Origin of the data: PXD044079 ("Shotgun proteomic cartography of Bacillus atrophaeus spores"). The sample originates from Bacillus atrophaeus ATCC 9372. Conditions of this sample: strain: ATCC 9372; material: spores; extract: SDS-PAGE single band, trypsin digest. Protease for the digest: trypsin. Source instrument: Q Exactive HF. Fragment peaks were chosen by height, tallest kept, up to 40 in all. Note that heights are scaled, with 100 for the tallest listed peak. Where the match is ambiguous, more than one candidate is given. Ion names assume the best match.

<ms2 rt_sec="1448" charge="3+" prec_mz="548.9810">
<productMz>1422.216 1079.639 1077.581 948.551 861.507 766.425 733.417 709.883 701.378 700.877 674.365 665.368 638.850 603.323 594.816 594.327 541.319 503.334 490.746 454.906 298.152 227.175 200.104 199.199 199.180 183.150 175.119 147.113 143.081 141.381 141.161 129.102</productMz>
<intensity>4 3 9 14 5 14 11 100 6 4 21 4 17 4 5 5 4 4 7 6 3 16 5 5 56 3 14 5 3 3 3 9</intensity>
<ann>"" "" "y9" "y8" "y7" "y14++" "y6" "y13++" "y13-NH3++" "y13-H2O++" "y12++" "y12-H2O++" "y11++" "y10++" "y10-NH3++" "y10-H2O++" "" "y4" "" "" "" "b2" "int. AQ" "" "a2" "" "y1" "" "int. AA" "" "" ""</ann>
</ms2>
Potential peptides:
  IIAAAQESKTETVKR | 0.99
Precursor mass error: +0.3 ppm
Share of listed intensity explained: 85%
Cleavages seen: 11 of 14
Source protein: Inner spore coat protein (BATR1942_13715, A0ABM5M0W4)
Taxon: Bacillus atrophaeus
Residues the ladder does not order: T10-E11, T12-K14